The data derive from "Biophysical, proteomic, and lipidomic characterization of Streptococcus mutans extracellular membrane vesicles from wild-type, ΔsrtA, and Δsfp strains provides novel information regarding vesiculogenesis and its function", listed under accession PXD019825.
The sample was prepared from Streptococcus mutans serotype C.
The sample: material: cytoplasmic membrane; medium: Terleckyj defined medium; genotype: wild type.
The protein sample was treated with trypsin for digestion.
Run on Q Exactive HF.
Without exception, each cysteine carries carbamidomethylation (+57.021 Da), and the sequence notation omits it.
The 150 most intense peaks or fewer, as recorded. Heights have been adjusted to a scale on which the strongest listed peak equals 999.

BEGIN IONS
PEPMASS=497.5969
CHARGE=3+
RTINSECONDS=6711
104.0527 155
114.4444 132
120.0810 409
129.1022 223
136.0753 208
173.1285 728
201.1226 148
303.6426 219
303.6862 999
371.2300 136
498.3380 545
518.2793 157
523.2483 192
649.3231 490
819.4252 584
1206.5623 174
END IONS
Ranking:
  SIEGTALGIMEQ(deam)LK, 85%
Modified residues: deamidation on Q12
Molecular formula: C64H111N15O23S
Monoisotopic mass: 1489.7698 Da
Share of listed intensity explained: 48%
Backbone bonds with an ion: 4 of 13
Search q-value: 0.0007
Protein: Phosphate acyltransferase (plsX, Q8DWL9)
Order not fixed by the main ion series: S1-I2, E3-L7, G8-I9, E11-K14
Ions assigned:
518.2793,y4
649.3231,y5
819.4252,y7
201.1226,b2
129.1022,y1-H2O
371.2300,y3-H2O
173.1285,a2
104.0527,imm M